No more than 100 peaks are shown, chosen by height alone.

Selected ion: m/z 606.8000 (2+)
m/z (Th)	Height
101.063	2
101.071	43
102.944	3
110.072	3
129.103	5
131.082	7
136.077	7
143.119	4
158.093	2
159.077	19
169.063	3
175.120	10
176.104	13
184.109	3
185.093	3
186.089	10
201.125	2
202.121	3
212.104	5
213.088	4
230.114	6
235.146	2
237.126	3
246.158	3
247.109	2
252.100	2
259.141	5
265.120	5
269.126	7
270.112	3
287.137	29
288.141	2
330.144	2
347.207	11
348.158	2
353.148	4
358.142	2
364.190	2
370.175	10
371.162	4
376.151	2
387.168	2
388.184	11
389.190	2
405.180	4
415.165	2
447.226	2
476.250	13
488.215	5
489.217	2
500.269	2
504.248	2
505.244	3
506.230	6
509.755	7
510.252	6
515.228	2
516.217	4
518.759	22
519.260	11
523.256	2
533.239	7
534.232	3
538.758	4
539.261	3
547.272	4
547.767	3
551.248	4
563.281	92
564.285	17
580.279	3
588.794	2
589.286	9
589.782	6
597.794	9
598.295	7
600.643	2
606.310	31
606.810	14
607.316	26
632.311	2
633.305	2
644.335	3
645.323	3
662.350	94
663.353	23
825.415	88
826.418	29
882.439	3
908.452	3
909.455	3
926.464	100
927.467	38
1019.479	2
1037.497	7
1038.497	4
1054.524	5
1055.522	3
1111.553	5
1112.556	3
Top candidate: TGQTYVSETAR
Assignment confidence: 99%
Runners-up: none
Chemical formula: C50H81N15O20 | Cleavages seen: 10 of 10 | Observed mass: 1211.585 Da
Peak identities:
ion	m/z
imm(Q)	101.071
a2	131.082
imm(Y)	136.077
y1-NH3	158.093
b2	159.077
y1	175.120
internal-GQ	186.089
internal-QT-CO	202.121
internal-QT-H2O	212.104
internal-QT	230.114
internal-TY-CO	237.126
y2	246.158
internal-TY-H2O	247.109
a3	259.141
internal-TY	265.120
b3-H2O	269.126
b3-NH3	270.112
b3	287.137
b3 isotope	288.141
y3	347.207
internal-TYV	364.190
b4-H2O	370.175
b4-NH3	371.162
b4	388.184
b4 isotope	389.190
y4	476.250
y9-H2O++	518.759
y9-H2O++ isotope	519.260
a5	523.256
b5-H2O	533.239
y10-H2O++	547.272
b5	551.248
y5	563.281
y5 isotope	564.285
parent-H2O++	597.794
parent-H2O++ isotope	598.295
b6-H2O	632.311
y6-H2O	644.335
y6-NH3	645.323
y6	662.350
y6 isotope	663.353
y7	825.415
y7 isotope	826.418
y8-H2O	908.452
y8-H2O isotope	909.455
y8	926.464
y8 isotope	927.467
y9-NH3	1037.497
y9-NH3 isotope	1038.497
y9	1054.524
y9 isotope	1055.522
y10	1111.553
y10 isotope	1112.556

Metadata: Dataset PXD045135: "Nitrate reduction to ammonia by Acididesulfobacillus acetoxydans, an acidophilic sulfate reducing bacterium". Material from Acididesulfobacillus acetoxydans was analysed. Recorded for this sample: strain: DSM 29876; material: cells; medium: anoxic basal medium with glycerol and yeast extract; time: mid-exponential phase; treatment: nitrate as electron acceptor (20 mM nitrate). Digestion of the proteins employed trypsin. Recorded with HCD fragmentation (instrument: Orbitrap Exploris 480).